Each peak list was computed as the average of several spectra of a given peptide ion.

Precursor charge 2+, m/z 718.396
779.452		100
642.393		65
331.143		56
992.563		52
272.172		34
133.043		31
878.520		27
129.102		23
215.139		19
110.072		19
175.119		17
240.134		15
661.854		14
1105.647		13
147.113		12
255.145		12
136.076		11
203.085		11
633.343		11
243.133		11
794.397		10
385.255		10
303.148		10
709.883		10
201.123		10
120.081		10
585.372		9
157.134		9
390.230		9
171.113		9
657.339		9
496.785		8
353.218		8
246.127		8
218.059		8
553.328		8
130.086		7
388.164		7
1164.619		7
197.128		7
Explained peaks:
175.119  y1
272.172  y2
385.255  y3
585.372  y5
642.393  y6
779.452  y7
390.230  y7++
878.520  y8
992.563  y9
496.785  y9++
1105.647  y10
553.328  y10++
633.343  y11++
661.854  y12++
171.113  b2
331.143  b3
657.339  b6
794.397  b7
1164.619  b11
255.145  y2-NH3
303.148  a3
709.883  p-NH3++
201.123  int. SL
218.059  int. GC(cam)
388.164  int. C(cam)IN
110.072  imm H
133.043  imm C(cam)
Proposed sequence: LGC(cam)INVHGSLLPR, 99%
Modified residues: carbamidomethylation on C3 | Calculated monoisotopic mass: 1434.7766 Da | Share of listed intensity explained: 79% | Cleavages seen: 11 of 12 | Protein: Methionyl-tRNA formyltransferase (fmt, P23882) | Position in protein: 105-117 | Taxon: Escherichia coli

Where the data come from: Sample: Escherichia coli. The experiment used HCD for fragmentation.